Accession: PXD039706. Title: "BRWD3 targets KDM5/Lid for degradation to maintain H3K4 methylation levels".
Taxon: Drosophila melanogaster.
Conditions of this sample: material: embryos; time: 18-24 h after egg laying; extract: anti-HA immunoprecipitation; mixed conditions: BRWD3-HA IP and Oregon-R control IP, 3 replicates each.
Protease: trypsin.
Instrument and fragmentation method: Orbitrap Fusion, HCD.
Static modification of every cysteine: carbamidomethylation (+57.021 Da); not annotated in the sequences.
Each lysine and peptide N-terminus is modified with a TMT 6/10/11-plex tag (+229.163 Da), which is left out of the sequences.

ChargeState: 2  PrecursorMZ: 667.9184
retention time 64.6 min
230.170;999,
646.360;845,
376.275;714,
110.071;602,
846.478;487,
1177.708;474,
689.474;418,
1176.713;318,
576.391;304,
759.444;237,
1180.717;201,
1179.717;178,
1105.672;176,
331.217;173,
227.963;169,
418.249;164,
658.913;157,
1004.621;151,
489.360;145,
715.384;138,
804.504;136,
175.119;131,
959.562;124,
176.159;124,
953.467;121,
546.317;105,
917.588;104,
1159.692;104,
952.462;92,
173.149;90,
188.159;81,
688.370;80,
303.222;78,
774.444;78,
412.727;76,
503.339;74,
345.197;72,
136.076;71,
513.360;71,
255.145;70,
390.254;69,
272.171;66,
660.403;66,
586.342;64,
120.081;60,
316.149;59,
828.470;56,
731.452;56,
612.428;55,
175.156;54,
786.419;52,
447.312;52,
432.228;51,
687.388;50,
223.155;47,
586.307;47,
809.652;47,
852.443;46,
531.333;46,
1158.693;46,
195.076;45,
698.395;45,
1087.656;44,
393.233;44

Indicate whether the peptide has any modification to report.
Modifications to report: none.

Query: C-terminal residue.
That is lysine (K).

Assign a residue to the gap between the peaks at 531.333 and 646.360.
The gap amounts to 115.027; the matching residue is aspartate (D) at residue mass 115.027.

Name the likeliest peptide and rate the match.
TSLDLSIK
Est. probability: 99%

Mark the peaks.
230.170: tag ion, 303.222: a1, 316.149: SLD internal, 331.217: b1, 376.275: y1, 390.254: a2, 418.249: b2, 489.360: y2, 503.339: a3, 531.333: b3, 576.391: y3, 646.360: b4, 658.913: p-H2O(2+), 689.474: y4, 731.452: a5, 759.444: b5, 804.504: y5, 828.470: b6-H2O, 846.478: b6, 917.588: y6, 959.562: b7, 1004.621: y7

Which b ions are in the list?
b1, b2, b3, b4, b5, b6 and b7.

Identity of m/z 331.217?
The signal at m/z 331.217 is annotated b1: the first residue (T), charge 1+.